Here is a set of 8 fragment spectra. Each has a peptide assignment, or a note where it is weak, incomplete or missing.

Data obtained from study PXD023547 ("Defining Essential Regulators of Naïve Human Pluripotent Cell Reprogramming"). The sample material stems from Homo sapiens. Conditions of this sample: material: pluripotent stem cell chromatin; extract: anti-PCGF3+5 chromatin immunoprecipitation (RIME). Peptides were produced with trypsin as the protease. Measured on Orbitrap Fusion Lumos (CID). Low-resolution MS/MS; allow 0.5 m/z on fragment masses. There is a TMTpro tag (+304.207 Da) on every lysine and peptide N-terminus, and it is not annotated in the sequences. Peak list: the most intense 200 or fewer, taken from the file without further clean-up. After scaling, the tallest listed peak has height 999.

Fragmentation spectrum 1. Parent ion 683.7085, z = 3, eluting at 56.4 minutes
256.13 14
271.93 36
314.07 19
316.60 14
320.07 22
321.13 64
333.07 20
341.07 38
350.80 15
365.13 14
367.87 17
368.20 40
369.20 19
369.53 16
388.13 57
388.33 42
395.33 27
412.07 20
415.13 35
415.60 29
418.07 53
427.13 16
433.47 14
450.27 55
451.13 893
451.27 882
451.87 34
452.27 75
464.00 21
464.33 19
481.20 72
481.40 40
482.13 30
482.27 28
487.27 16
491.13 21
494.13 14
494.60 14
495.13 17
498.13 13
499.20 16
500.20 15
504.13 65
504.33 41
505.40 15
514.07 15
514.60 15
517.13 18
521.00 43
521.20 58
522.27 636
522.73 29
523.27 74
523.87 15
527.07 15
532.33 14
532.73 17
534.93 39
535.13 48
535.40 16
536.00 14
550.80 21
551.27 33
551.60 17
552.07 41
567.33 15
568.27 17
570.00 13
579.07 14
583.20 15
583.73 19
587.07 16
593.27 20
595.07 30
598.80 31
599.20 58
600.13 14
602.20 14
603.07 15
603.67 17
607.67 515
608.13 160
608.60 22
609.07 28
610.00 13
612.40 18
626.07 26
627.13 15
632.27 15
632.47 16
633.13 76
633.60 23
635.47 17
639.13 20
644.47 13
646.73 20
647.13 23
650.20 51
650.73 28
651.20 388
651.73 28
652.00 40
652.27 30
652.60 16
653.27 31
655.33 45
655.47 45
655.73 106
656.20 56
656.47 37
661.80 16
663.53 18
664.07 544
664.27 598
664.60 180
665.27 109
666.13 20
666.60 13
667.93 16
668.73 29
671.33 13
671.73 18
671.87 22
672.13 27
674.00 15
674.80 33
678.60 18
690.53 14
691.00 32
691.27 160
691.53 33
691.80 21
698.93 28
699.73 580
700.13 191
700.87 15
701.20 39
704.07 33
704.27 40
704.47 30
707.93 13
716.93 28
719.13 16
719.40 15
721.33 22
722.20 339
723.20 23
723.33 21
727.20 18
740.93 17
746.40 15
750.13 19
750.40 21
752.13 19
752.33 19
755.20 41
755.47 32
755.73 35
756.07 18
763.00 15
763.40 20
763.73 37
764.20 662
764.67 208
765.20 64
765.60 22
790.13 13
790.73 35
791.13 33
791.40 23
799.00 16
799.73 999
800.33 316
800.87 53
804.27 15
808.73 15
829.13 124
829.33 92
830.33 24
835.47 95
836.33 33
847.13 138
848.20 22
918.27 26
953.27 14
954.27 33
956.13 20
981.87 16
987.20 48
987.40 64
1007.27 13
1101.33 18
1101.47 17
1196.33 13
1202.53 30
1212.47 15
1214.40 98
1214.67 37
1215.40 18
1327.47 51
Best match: DDPS(-h2o)QSANLLAEAK
ID confidence: 45%
Lower-ranked matches: DDPSQS(-h2o)ANLLAEAK - 35%
What each peak is, assuming the first:
| m/z | ion |
|---|---|
| 451.13 | y1 |
| 522.27 | y2 |
| 535.13 | b2 |
| 607.67 | b9²⁺ |
| 651.20 | y3 |
| 655.73 | b10-H2O²⁺ or b10-NH3²⁺ |
| 664.27 | b10²⁺ |
| 691.27 | b11-H2O²⁺ or b11-NH3²⁺ |
| 699.73 | b11²⁺ |
| 722.20 | y4 |
| 723.20 | y4 iso1 |
| 764.20 | b12²⁺ |
| 799.73 | b13²⁺ |
| 829.13 | b5 |
| 835.47 | y5 |
| 836.33 | y5 iso1 |
| 987.40 | b7 |
| 1214.40 | b9 |
| 1327.47 | b10 |

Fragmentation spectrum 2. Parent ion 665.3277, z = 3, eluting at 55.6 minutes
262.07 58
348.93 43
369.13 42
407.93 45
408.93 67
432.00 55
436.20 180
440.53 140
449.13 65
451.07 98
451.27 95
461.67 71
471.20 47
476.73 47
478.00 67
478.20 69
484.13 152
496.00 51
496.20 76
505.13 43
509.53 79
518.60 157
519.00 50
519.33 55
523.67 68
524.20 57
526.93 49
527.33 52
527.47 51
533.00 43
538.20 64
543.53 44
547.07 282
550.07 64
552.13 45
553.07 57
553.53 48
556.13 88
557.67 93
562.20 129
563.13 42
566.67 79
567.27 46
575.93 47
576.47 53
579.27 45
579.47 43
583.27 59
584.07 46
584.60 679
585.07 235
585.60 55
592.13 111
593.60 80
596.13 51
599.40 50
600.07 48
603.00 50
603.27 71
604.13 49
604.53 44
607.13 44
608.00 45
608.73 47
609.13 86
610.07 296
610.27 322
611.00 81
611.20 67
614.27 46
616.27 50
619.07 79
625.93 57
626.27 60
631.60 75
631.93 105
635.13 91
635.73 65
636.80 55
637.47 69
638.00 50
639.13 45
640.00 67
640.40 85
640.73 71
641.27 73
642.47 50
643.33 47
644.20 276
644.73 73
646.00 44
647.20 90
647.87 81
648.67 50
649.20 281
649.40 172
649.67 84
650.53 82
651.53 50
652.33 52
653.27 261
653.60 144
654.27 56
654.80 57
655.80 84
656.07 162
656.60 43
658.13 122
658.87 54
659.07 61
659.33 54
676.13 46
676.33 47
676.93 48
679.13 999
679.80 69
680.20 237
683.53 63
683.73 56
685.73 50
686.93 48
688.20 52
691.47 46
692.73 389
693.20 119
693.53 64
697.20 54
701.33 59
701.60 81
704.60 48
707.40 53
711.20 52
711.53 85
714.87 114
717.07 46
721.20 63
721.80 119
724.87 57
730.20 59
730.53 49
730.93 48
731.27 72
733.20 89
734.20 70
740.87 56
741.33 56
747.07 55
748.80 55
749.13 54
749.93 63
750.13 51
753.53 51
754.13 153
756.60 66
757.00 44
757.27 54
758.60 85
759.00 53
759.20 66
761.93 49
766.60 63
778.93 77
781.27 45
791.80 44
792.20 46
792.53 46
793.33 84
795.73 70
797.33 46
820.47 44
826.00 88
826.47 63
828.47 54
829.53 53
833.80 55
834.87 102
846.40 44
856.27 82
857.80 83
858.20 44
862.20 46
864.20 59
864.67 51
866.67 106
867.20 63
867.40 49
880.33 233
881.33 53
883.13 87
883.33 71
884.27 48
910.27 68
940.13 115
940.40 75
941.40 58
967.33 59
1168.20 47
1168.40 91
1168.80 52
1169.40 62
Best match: GSLGGGFSSGGFS(-h2o)GGSFSR
ID confidence: 75%
Lower-ranked matches: GSLGGGFSS(-h2o)GGFSGGSFSR - 10%
Protein match: Keratin, type I cytoskeletal 10 (KRT10, P13645)
What each peak is, assuming the first:
| m/z | ion |
|---|---|
| 262.07 | y2 |
| 449.13 | b2 |
| 496.20 | y4 |
| 556.13 | b10²⁺ |
| 557.67 | y12²⁺ |
| 562.20 | b3 |
| 563.13 | b3 iso1 |
| 584.60 | b11²⁺ |
| 592.13 | y6-H2O |
| 610.27 | y6 |
| 649.20 | b12-H2O²⁺ |
| 658.13 | b12²⁺ or b5-H2O |
| 676.33 | b5 |
| 679.13 | y7 |
| 692.73 | b13²⁺ |
| 733.20 | b6 |
| 793.33 | b16²⁺ |
| 857.80 | b17-H2O²⁺ |
| 866.67 | b17²⁺ |
| 880.33 | b7 |
| 881.33 | b7 iso1 |
| 883.13 | y9 |
| 940.13 | y10 |
| 967.33 | b8 |
| 1168.40 | b11 |

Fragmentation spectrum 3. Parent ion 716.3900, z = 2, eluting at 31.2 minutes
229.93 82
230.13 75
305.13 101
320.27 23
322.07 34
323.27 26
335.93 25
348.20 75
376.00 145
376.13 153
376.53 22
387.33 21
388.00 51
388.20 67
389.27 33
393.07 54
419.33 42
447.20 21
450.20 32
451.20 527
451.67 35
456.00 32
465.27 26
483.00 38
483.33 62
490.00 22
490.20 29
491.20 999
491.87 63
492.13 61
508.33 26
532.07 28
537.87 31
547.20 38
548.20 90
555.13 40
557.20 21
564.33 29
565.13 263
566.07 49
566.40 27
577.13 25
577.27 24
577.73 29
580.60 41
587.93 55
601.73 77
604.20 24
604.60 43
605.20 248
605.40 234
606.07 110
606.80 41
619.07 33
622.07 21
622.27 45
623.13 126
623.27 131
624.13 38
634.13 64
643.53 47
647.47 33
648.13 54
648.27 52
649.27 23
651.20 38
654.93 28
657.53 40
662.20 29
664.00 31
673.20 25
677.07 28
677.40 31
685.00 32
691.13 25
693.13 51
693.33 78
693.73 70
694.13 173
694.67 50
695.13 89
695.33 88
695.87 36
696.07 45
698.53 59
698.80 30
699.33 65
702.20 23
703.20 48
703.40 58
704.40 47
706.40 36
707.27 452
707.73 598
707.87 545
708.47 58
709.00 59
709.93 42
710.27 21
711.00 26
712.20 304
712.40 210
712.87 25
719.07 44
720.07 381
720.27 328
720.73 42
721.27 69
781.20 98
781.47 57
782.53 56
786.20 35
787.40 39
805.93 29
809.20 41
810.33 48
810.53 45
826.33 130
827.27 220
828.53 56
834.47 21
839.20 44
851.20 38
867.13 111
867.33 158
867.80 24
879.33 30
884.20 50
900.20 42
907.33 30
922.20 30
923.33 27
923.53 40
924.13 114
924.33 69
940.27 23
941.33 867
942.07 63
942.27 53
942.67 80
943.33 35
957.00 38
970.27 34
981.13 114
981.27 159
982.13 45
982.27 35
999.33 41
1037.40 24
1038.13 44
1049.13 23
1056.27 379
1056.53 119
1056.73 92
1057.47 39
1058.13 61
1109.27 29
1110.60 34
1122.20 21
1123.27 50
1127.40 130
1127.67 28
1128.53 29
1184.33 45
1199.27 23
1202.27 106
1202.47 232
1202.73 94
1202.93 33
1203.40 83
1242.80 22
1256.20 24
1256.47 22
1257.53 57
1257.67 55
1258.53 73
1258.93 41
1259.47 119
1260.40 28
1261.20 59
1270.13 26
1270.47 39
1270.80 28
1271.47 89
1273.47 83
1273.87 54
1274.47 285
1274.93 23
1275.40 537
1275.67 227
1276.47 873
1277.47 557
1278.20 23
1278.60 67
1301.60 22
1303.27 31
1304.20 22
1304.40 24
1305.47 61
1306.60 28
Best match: ADNN(deam)FNK
ID confidence: 90%
Lower-ranked matches: ADN(deam)NFNK - 10%
Molecular formula: C50[13C]14H100N12[15N]4O20; Protein match: Immunoglobulin G-binding protein A (spa, P38507)
What each peak is, assuming the first:
| m/z | ion |
|---|---|
| 376.13 | b1 |
| 451.20 | y1 |
| 491.20 | b2 |
| 548.20 | y2-NH3 |
| 565.13 | y2 |
| 566.07 | y2 iso1 |
| 605.20 | b3 |
| 707.73 | prec-H2O²⁺ |
| 712.20 | y3 |
| 720.07 | b4 |
| 827.27 | y4 |
| 867.33 | b5 |
| 941.33 | y5 |
| 981.27 | b6 |
| 982.13 | b6 iso1 |
| 1056.27 | y6 |

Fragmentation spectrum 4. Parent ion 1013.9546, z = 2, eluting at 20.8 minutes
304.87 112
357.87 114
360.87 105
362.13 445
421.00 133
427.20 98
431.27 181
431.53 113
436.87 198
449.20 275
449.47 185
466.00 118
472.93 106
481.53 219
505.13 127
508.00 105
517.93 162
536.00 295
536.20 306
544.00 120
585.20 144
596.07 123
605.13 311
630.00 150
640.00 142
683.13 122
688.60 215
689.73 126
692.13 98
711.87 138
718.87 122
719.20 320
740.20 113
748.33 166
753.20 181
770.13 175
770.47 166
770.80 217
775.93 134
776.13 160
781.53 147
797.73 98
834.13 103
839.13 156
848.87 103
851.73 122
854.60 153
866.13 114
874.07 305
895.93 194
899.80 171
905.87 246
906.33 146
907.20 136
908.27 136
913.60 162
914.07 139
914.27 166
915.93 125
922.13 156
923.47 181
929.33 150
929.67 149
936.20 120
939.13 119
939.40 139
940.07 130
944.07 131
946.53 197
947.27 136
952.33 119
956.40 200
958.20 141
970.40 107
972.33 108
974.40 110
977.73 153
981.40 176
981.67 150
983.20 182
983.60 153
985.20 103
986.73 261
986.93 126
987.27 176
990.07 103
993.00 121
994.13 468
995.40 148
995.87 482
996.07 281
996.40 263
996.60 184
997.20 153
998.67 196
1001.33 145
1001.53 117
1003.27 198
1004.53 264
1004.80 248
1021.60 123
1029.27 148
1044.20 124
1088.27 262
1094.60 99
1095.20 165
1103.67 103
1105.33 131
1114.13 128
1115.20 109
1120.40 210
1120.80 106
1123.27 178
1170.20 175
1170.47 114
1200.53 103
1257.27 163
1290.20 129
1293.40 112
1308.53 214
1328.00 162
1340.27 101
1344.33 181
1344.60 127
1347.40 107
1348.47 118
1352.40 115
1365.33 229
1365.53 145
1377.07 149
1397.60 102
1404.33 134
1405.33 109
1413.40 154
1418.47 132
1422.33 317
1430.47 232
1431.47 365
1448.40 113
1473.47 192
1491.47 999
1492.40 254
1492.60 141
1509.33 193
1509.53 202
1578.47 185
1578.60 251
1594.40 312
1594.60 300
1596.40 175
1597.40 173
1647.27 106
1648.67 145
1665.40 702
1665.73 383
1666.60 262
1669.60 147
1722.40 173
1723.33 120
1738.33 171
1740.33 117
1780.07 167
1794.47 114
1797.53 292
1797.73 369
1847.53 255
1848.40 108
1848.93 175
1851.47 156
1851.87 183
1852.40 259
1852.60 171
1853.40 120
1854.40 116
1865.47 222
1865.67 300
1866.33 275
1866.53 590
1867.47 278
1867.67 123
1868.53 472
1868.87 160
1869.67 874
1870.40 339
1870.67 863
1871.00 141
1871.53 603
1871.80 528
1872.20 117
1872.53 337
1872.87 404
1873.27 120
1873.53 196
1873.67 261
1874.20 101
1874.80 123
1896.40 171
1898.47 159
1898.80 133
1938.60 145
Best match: no confident match

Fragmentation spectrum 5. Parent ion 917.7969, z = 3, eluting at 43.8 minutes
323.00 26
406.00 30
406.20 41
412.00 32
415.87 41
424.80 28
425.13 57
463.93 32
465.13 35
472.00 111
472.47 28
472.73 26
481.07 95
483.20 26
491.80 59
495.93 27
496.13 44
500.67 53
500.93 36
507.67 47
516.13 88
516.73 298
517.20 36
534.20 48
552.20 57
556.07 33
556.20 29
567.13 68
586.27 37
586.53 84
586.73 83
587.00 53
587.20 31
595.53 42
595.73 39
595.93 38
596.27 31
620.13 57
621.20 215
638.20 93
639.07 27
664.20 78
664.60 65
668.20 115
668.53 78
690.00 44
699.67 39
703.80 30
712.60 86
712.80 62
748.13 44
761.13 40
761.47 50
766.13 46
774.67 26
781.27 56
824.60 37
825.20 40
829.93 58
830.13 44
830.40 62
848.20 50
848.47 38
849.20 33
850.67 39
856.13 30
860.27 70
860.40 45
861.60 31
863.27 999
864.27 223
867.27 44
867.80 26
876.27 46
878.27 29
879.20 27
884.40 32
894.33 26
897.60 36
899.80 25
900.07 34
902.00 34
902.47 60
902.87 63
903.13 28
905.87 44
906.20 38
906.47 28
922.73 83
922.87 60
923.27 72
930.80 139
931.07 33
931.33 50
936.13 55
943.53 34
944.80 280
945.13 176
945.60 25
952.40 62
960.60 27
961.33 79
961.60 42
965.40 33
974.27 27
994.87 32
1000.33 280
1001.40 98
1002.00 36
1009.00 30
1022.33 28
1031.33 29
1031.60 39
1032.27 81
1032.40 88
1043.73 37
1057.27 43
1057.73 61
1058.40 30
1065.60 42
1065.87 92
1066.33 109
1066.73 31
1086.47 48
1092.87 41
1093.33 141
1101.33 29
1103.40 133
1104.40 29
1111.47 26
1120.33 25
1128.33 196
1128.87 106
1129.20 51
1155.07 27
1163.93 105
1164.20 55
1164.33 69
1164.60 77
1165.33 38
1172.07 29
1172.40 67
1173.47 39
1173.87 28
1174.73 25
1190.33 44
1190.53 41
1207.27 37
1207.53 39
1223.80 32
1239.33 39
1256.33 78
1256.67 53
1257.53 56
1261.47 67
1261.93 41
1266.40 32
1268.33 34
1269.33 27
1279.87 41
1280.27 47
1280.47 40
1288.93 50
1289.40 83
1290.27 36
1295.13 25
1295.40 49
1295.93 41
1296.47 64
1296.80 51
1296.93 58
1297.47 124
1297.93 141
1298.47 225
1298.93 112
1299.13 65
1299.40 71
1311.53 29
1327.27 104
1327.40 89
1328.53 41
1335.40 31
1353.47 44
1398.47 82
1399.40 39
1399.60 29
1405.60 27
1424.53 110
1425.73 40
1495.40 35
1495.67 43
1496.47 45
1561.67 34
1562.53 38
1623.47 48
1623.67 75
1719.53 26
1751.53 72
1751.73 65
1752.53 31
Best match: TQSS(-h2o)ASLAASYAAQQHPQAAASYR
ID confidence: 40%
Lower-ranked matches: TQSSAS(-h2o)LAASYAAQQHPQAAASYR - 30%; TQS(-h2o)SASLAASYAAQQHPQAAASYR - 15%
Protein match: RNA-binding protein 14 (RBM14, Q96PK6)
What each peak is, assuming the first:
| m/z | ion |
|---|---|
| 406.20 | b1 |
| 425.13 | y3 |
| 481.07 | b7²⁺ |
| 496.13 | y4 |
| 516.13 | b2-H2O |
| 516.73 | b8²⁺ |
| 534.20 | b2 |
| 567.13 | y5 |
| 621.20 | b3 |
| 638.20 | y6 |
| 639.07 | y6 iso1 |
| 712.60 | b12²⁺ |
| 766.13 | y7 |
| 848.20 | b6 |
| 863.27 | y8 |
| 864.27 | y8 iso1 |
| 944.80 | b16²⁺ |
| 961.33 | b7 |
| 1000.33 | y9 |
| 1001.40 | y9 iso1 |
| 1032.40 | b8 |
| 1066.33 | y21²⁺ |
| 1093.33 | b19²⁺ |
| 1103.40 | b9 |
| 1104.40 | b9 iso1 |
| 1128.87 | b20²⁺ |
| 1163.93 | b21²⁺ |
| 1190.53 | b10 |
| 1289.40 | b23²⁺ |
| 1327.40 | y12 |
| 1328.53 | y12 iso1 |
| 1353.47 | b11 |
| 1398.47 | y13 |
| 1399.40 | y13 iso1 |
| 1424.53 | b12 |
| 1425.73 | b12 iso1 |
| 1495.67 | b13 |
| 1561.67 | y14 |
| 1562.53 | y14 iso1 |
| 1623.67 | b14 |
| 1751.73 | b15 |
| 1752.53 | b15 iso1 |

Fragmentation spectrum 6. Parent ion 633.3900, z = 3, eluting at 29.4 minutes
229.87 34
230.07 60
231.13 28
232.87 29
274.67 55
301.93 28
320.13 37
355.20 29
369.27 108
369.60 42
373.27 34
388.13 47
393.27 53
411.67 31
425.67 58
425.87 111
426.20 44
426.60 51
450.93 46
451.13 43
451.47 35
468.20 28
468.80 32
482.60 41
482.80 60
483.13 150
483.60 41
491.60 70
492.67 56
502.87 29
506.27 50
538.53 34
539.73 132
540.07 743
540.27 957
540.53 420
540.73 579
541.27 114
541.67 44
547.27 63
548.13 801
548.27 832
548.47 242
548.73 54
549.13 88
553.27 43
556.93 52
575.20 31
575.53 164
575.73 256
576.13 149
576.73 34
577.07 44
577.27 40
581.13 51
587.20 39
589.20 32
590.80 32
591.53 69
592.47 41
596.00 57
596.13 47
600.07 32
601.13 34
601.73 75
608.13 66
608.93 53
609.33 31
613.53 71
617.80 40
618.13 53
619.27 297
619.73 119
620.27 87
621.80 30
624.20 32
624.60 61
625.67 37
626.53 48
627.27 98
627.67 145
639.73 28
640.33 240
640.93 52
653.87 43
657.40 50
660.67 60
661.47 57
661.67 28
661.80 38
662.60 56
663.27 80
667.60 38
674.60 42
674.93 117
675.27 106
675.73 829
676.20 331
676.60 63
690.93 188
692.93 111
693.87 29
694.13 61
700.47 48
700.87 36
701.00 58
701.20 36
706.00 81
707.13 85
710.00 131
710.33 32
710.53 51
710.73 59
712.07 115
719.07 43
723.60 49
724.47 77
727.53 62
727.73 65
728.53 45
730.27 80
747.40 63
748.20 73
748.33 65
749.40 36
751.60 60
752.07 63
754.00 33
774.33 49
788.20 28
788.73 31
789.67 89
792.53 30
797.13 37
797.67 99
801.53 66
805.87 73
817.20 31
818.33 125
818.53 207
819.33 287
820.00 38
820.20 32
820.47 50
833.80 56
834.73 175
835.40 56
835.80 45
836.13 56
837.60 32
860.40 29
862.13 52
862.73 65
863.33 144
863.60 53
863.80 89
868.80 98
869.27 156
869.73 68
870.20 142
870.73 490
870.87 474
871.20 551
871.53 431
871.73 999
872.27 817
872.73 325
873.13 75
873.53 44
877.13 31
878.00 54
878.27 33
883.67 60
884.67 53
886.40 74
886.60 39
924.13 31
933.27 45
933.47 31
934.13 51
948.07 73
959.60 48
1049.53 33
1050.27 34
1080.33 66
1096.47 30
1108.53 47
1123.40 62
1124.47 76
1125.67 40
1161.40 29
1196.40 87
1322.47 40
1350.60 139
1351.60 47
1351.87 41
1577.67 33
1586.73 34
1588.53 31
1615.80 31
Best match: KLN(deam)DAQAPK
ID confidence: 75%
Lower-ranked matches: KLNDAQ(deam)APK - 25%
Protein match: Immunoglobulin G-binding protein A (spa, P38507)
What each peak is, assuming the first:
| m/z | ion |
|---|---|
| 369.27 | b1²⁺ |
| 425.87 | b2²⁺ |
| 451.13 | y1 |
| 483.13 | b3²⁺ |
| 540.73 | b4²⁺ |
| 548.27 | y2 |
| 576.13 | b5²⁺ |
| 619.27 | y3 |
| 627.67 | prec-H2O³⁺ |
| 640.33 | b6²⁺ |
| 675.73 | b7²⁺ |
| 747.40 | y4 |
| 818.53 | y5 |
| 933.47 | y6 |
| 1350.60 | b7 |
| 1351.60 | b7 iso1 |

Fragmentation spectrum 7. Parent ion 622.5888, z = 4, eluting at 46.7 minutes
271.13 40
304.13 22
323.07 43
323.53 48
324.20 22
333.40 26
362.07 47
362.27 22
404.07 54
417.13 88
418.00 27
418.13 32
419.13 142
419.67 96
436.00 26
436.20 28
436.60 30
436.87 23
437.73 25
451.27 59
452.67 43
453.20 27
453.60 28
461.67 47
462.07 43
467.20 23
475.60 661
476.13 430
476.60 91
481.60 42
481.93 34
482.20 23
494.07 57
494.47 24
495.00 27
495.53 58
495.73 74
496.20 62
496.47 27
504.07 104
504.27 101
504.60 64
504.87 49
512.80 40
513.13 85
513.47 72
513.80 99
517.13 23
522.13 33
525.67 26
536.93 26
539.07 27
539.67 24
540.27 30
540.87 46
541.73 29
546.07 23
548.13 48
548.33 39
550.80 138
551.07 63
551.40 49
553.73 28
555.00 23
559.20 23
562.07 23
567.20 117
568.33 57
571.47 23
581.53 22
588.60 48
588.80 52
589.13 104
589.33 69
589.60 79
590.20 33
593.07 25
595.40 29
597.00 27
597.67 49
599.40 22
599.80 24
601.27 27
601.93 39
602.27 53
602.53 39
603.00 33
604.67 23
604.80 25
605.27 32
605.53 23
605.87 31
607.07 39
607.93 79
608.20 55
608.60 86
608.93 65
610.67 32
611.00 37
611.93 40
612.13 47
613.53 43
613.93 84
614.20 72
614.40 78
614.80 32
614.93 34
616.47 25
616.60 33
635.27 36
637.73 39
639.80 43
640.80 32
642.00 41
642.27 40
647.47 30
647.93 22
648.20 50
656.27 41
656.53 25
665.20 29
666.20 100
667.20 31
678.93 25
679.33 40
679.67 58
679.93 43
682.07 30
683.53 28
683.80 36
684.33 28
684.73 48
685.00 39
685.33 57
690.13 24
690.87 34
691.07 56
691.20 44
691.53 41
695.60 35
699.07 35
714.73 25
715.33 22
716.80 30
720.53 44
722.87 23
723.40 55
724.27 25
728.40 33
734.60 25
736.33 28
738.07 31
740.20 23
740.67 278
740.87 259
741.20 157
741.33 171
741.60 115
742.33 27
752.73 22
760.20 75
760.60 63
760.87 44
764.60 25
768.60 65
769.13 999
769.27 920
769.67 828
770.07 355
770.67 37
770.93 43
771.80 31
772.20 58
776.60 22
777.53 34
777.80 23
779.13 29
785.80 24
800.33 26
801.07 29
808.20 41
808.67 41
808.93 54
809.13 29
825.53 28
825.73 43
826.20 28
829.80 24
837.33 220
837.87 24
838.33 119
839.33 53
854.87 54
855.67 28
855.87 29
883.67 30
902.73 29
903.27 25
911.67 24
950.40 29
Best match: VYVGNLGN(deam)N(deam)GNKTELER
ID confidence: 50%
Lower-ranked matches: VYVGNLGNN(deam)GN(deam)KTELER - 20%; VYVGNLGN(deam)NGN(deam)KTELER - 5%
What each peak is, assuming the first:
| m/z | ion |
|---|---|
| 417.13 | y3 |
| 418.00 | y3 iso1 |
| 419.13 | b5²⁺ |
| 475.60 | b6²⁺ |
| 504.27 | b7²⁺ |
| 567.20 | b2 |
| 568.33 | b2 iso1 |
| 589.13 | y13³⁺ |
| 666.20 | b3 |
| 667.20 | b3 iso1 |
| 740.67 | y10²⁺ |
| 769.13 | y11²⁺ |
| 837.33 | b5 |

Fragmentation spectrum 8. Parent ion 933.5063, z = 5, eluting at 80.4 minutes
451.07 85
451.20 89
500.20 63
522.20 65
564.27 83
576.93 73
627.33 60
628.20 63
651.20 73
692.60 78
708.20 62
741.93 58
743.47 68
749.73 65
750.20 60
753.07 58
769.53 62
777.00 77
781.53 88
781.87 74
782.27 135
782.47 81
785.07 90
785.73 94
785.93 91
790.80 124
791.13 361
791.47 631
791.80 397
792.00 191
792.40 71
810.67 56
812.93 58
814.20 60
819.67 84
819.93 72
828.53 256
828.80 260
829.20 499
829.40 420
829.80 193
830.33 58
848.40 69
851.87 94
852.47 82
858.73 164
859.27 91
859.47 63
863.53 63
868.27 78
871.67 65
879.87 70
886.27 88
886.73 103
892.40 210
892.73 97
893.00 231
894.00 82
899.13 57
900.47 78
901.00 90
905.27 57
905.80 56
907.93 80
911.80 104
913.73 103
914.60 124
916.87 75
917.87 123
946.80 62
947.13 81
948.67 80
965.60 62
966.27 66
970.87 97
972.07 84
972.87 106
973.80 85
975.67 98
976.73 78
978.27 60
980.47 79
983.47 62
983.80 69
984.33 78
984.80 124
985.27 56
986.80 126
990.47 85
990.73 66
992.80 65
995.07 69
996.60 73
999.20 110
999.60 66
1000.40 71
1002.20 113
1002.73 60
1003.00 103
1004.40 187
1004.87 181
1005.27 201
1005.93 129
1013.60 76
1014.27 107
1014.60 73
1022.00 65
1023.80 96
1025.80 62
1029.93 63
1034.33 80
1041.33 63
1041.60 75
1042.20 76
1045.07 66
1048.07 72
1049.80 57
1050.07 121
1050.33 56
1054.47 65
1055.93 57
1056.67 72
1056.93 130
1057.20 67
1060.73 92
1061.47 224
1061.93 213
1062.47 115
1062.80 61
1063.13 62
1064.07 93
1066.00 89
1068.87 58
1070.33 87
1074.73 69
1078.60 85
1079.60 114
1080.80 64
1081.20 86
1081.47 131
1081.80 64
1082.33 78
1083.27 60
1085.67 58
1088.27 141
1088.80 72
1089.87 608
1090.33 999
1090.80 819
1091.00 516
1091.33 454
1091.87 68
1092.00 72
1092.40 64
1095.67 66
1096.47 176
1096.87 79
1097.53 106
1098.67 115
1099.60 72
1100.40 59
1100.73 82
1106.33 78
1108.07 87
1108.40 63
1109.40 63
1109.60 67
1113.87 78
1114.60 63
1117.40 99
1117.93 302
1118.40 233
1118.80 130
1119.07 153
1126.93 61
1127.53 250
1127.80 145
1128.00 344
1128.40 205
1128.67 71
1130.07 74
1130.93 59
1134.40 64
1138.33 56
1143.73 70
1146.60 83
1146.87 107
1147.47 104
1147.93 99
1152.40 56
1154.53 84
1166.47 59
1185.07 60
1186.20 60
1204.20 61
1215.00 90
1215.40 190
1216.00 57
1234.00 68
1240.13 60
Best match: FNKEQQN(deam)AFYEILHLPNLTEEQRN(deam)GFIQSLK
ID confidence: 20%
Lower-ranked matches: FN(deam)KEQQNAFYEILHLPNLTEEQRN(deam)GFIQSLK - 15%; FNKEQQ(deam)NAFYEILHLPNLTEEQRN(deam)GFIQSLK - 10%; FNKEQ(deam)QNAFYEILHLPNLTEEQRN(deam)GFIQSLK - 10%
What each peak is, assuming the first:
| m/z | ion |
|---|---|
| 785.73 | b8²⁺ |
| 829.20 | b15³⁺ |
| 859.27 | b9²⁺ |
| 892.73 | y5 |
| 1005.27 | b11²⁺ |
| 1090.33 | y16²⁺ |
| 1118.40 | b13²⁺ |
| 1127.80 | b4 |
| 1146.87 | y17²⁺ |
| 1215.40 | y18²⁺ |